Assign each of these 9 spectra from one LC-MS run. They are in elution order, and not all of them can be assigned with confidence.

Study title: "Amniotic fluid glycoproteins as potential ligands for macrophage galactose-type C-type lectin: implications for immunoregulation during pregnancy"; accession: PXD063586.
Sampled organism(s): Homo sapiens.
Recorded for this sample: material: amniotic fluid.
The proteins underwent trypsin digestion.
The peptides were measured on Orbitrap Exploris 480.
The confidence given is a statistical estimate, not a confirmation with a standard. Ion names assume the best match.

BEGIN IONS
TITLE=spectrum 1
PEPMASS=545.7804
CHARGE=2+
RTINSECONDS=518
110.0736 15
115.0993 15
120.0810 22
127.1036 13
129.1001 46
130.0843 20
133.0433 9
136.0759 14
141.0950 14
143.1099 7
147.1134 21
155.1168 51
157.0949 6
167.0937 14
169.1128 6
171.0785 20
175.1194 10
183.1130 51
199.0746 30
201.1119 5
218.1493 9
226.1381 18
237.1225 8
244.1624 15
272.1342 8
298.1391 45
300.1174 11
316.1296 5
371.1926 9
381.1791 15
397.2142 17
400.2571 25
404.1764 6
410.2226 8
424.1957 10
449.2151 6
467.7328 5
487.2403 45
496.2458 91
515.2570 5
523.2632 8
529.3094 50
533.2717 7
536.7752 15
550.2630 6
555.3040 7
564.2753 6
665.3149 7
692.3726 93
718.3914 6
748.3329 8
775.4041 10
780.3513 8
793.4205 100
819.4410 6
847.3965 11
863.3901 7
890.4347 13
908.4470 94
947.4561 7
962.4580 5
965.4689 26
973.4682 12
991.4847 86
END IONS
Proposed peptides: unassigned

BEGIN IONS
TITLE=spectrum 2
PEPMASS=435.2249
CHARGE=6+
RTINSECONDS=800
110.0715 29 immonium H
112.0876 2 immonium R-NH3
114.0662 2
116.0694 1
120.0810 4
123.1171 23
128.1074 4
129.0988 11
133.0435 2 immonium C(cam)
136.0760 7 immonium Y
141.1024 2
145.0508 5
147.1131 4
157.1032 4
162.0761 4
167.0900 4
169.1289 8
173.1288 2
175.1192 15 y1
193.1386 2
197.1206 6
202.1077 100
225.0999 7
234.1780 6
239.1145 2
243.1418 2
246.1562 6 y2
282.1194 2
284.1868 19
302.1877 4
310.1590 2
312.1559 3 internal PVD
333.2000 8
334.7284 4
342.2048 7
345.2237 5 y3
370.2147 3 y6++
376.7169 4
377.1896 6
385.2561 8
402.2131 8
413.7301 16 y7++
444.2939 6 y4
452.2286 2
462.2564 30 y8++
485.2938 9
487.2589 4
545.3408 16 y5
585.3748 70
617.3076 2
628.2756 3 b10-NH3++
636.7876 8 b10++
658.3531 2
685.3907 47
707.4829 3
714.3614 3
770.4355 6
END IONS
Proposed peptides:
- KPVDEYKDC(+57.02)HLAQVPSH(+57.02)TVVAR, uncertain, 40%

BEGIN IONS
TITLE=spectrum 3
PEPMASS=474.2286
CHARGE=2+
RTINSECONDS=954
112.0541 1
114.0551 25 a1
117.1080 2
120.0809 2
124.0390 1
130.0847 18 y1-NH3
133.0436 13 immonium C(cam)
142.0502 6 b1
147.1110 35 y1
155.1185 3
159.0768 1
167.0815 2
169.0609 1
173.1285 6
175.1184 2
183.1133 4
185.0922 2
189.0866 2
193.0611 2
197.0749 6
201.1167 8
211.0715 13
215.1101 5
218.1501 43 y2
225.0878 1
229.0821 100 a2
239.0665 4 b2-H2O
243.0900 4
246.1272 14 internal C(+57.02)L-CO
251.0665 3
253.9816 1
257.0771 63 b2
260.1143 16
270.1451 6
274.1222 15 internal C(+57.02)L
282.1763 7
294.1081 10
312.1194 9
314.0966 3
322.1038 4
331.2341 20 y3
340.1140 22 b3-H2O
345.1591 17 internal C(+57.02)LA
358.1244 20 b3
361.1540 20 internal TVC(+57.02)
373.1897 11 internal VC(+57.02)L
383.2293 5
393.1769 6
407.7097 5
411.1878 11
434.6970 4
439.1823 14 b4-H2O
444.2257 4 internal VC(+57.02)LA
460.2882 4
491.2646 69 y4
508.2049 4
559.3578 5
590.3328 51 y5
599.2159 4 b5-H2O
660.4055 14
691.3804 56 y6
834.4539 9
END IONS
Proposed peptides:
- (+26.02)-DDTVC(+57.02)LAK, probable, 85%
Mods: an acetaldehyde adduct on the N-terminus and carbamidomethylation on C5
Mass error: -0.4 ppm
Bond coverage: 7 of 7
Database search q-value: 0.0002
Protein: Serotransferrin (TF, P02787)
Residues the ladder does not order: none

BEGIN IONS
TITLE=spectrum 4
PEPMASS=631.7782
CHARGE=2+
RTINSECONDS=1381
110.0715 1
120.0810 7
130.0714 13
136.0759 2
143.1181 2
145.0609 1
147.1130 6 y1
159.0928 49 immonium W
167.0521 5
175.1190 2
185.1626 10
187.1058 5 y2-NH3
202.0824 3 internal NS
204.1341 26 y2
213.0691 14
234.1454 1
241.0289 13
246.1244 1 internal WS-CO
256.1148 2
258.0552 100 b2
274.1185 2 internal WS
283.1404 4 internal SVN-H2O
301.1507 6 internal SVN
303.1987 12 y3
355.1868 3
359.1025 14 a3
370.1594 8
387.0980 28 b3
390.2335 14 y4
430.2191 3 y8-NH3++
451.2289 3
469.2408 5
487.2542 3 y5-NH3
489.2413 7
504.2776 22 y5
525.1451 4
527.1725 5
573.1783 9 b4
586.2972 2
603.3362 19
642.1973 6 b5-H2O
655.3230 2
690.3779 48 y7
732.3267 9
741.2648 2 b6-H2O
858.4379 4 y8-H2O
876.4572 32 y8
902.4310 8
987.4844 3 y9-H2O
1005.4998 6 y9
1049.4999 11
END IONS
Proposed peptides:
- C(+57.02)D(-18.01)EWSVNSVGK, probable, 90%
Mods: carbamidomethylation on C1 and dehydration on D2
Mass error: +1.7 ppm
Bond coverage: 8 of 10
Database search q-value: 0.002
Protein: Serotransferrin (TF, P02787)
Residues the ladder does not order: C1-D2, S5-V6

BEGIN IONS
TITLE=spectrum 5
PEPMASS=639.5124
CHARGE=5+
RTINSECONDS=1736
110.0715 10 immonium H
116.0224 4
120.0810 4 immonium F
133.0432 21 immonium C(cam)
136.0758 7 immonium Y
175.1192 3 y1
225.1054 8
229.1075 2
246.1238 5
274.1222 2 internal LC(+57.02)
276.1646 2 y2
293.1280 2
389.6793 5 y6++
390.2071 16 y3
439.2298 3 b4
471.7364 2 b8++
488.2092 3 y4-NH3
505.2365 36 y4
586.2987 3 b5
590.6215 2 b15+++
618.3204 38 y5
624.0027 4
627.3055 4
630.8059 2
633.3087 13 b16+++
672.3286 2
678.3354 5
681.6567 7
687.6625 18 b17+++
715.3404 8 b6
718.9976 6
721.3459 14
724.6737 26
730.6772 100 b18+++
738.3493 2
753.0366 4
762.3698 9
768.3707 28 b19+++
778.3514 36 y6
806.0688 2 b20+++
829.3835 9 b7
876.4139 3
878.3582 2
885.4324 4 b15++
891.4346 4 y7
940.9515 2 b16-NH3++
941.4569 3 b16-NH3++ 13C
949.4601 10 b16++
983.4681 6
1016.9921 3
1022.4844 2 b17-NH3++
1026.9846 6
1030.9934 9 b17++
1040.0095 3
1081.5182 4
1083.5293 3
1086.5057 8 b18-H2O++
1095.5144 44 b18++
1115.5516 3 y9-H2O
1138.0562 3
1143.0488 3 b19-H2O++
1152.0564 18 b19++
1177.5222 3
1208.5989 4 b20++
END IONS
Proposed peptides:
- HSTIFENLANK(+57.02)ADRDQYELLC(+57.02)LDNTR, uncertain, 60%
- HSTIFENLANKADRD(+57.02)QYELLC(+57.02)LDNTR, outside chance, 10%
Positional isomers that this scan does not fully resolve.

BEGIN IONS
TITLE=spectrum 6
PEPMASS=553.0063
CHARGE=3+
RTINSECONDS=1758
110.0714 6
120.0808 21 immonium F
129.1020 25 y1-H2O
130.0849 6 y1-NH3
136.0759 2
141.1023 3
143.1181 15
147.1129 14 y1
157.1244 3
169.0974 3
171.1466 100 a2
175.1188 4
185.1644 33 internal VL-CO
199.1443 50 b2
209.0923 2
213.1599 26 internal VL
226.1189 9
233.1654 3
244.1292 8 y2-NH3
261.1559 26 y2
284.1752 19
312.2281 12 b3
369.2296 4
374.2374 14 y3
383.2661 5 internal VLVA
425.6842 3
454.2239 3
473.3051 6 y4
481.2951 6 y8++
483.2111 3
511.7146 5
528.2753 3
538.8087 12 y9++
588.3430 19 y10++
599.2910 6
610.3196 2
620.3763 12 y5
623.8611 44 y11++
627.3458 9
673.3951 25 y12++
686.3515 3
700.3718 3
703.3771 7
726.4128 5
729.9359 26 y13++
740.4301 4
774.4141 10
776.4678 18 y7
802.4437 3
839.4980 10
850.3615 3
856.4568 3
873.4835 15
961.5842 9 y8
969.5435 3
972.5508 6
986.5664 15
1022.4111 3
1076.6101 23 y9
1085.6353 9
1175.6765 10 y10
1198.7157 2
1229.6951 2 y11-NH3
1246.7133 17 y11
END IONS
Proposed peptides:
- VVLVAVDK(+57.02)GVFVLNK, favoured, 75%

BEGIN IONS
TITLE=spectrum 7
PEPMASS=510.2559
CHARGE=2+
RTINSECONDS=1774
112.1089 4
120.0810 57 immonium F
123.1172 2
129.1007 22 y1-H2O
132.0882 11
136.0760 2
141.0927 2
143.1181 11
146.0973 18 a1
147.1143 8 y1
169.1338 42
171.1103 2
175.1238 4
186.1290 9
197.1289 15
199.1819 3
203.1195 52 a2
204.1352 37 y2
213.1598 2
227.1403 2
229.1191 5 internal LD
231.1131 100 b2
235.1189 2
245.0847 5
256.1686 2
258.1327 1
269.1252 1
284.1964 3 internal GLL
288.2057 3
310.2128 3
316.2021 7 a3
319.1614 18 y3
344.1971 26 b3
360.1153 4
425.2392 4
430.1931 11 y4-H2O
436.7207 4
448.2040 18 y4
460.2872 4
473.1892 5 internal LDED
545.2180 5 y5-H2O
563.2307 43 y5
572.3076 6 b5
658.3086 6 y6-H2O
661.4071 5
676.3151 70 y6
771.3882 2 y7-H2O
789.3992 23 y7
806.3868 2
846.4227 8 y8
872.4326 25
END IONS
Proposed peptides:
- (+26.02)-FGLLDEDGK, favoured, 80%

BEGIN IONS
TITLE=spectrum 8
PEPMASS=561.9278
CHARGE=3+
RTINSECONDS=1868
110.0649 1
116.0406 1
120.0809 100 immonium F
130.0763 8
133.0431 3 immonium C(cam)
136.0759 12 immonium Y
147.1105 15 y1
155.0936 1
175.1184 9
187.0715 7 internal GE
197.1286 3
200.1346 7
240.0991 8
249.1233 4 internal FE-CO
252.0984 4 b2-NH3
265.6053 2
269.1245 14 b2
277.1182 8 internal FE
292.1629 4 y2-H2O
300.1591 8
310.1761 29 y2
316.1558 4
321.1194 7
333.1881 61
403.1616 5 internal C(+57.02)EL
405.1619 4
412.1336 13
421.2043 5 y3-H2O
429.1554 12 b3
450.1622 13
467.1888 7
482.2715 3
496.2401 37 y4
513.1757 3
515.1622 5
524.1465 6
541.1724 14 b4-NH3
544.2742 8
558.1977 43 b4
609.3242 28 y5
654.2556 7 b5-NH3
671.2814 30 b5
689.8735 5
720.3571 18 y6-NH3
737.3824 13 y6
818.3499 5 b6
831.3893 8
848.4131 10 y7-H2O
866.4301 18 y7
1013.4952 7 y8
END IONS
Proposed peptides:
- (+26.02)-QNC(+57.02)ELFEQLGEYK, probable, 85%
Mods: an acetaldehyde adduct on the N-terminus and carbamidomethylation on C3
Mass error: +0.3 ppm
Bond coverage: 10 of 12
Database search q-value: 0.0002
Protein: Albumin (ALB, P02768)
Residues the ladder does not order: Q1-N2, G10-E11

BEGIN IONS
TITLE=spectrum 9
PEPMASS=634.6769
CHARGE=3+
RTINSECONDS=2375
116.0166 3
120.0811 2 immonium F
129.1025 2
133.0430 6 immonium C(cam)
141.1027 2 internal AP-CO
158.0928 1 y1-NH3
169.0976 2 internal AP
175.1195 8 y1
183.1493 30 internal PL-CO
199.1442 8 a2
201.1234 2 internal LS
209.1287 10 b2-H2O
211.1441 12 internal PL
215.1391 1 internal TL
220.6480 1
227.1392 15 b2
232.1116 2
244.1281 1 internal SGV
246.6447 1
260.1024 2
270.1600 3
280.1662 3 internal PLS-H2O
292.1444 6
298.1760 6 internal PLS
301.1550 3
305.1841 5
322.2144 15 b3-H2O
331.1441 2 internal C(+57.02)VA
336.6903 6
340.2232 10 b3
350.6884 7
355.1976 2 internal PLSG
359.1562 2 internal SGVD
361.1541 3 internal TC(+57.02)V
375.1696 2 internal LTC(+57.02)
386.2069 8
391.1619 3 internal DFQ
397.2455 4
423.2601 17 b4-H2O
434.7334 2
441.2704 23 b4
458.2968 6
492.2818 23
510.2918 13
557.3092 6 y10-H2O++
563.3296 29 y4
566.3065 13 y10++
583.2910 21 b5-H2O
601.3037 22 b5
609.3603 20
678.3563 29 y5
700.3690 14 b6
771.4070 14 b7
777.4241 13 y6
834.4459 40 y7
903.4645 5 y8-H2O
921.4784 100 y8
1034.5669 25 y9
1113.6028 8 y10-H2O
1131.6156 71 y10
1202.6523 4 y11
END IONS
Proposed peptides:
- (+26.02)-VTLTC(+57.02)VAPLSGVDFQLR, probable, 85%
Mods: an acetaldehyde adduct on the N-terminus and carbamidomethylation on C5
Mass error: +0.4 ppm
Bond coverage: 13 of 16
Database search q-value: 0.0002
Protein: Alpha-1B-glycoprotein (A1BG, P04217)
Residues the ladder does not order: V1-T2, F14-L16